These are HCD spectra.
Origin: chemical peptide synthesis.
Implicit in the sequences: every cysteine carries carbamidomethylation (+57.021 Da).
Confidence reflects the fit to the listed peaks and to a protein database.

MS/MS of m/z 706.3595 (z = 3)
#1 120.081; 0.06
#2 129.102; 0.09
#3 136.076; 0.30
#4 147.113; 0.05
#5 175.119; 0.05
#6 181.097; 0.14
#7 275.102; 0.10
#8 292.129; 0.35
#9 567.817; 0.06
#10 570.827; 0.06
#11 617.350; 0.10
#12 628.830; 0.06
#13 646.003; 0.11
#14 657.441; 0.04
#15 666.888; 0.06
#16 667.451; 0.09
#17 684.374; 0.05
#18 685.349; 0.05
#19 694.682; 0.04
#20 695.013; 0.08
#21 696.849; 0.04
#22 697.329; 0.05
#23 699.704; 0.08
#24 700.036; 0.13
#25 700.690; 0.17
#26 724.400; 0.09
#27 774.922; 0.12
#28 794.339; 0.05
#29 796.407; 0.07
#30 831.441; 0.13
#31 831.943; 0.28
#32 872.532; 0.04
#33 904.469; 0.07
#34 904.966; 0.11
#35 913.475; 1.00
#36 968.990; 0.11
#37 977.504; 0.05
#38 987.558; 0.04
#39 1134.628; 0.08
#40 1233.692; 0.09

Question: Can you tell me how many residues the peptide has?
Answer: 18 residues in total.

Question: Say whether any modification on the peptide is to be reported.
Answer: No modifications to list.

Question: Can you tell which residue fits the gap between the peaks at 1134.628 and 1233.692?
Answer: The spacing of 99.064 matches valine (V), whose residue mass is 99.068.

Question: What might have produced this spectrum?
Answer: YQYNTDVVFDSQGKLLAR - near certain, 99%

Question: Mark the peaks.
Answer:
913.475,y16^2+
292.129,b2
136.076,imm Y
831.943,y15^2+
700.690,precursor-17^3+
774.922,y14^2+
968.990,y17-17^2+
904.966,y16-17^2+
275.102,b2-17
617.350,y11^2+
724.400,y13^2+
1233.692,y11
1134.628,y10
904.469,y16-18^2+
567.817,y10^2+
666.888,y12^2+
120.081,imm F
175.119,y1
977.504,y17^2+
987.558,y9
872.532,y8
657.441,y6